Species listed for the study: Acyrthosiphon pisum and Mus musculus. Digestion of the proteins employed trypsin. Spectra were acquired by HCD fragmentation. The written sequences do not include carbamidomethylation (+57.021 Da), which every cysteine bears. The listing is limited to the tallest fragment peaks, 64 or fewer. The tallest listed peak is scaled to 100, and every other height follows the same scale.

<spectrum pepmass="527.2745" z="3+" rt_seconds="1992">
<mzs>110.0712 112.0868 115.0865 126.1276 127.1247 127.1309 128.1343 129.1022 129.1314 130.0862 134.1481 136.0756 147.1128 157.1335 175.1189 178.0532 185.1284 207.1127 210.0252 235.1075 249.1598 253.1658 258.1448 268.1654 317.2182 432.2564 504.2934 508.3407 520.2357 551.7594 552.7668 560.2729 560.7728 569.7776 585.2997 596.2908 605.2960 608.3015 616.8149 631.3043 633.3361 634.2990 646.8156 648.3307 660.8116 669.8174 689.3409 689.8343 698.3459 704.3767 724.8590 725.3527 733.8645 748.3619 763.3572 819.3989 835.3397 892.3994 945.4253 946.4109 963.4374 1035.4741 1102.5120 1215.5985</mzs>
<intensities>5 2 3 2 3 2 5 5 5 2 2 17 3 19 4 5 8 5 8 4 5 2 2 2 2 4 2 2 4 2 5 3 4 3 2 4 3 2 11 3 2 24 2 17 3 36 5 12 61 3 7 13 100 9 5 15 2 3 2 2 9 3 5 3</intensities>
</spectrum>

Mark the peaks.
147.1128 y1 +K; 432.2564 y3 +RE; 648.3307 y5 +SE; 763.3572 y6 +D; 892.3994 y7 +E; 963.4374 y8 +A; 560.2729 y9++ +R; 616.8149 y10++ +L; 698.3459 y11++ +Y; 733.8645 y12++ +A; 185.1284 b2 +IA; 129.1022 y1-H2O; 130.0862 y1-NH3; 258.1448 y2-H2O; 631.3043 y5-NH3; 945.4253 y8-H2O; 946.4109 y8-NH3; 1102.5120 y9-NH3; 551.7594 y9-NH3++; 1215.5985 y10-NH3; 608.3015 y10-NH3++; 689.3409 y11-H2O++; 689.8343 y11-NH3++; 724.8590 y12-H2O++; 725.3527 y12-NH3++; 157.1335 a2; 207.1127 int AY-CO; 235.1075 int AY; 504.2934 int AYLR; 112.0868 R-NH3 immonium; 136.0756 Y immonium; 560.7728 y9++ iso1

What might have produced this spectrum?
- IAYLRAEDSEREK [confident]

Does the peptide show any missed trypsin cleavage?
The chain stayed uncut after R5 and R11, which makes 2.

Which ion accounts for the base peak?
The peak at m/z 733.8645 comes from y12++, that is, the last 12 residues (AYLRAEDSEREK), charge 2+.

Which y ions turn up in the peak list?
y1, y3, y5, y6, y7, y8, y9, y10, y11 and y12.